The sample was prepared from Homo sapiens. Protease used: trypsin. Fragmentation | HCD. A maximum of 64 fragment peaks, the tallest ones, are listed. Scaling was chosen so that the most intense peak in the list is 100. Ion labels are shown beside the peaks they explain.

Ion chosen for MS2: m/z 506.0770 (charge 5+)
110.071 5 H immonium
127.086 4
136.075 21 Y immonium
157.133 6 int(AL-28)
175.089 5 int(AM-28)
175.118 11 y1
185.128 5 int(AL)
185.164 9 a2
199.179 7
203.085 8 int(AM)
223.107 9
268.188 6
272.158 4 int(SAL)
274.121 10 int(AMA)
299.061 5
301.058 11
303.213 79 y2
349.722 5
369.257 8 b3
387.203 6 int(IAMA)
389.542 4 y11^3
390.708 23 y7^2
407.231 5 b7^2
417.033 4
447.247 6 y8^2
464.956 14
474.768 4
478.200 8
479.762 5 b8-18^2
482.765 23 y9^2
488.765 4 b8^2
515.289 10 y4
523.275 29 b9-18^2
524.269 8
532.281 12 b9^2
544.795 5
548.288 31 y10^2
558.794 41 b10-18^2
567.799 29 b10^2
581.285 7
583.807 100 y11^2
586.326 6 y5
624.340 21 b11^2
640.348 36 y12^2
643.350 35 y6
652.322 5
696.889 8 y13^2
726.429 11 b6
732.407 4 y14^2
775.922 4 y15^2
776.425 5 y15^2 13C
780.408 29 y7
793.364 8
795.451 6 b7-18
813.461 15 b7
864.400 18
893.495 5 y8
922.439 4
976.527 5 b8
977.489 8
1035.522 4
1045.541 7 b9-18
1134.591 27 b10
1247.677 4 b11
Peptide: LVRPPYSYSALIAMAIHGAPDKR
P(correct): 99%
Close rivals: none close
Mods: none | Elemental formula: C115H184N32O30S | Monoisotopic mass: 2525.3577 Da | Backbone bonds with an ion: 17 of 22 | From protein: Forkhead box protein I1 (FOXI1, Q12951) | Protein positions: 121-143 | Organism: Homo sapiens | Measured neutral mass: 2525.349 Da | Order not fixed by the main ion series: L1-R3, P4-Y6, P20-D21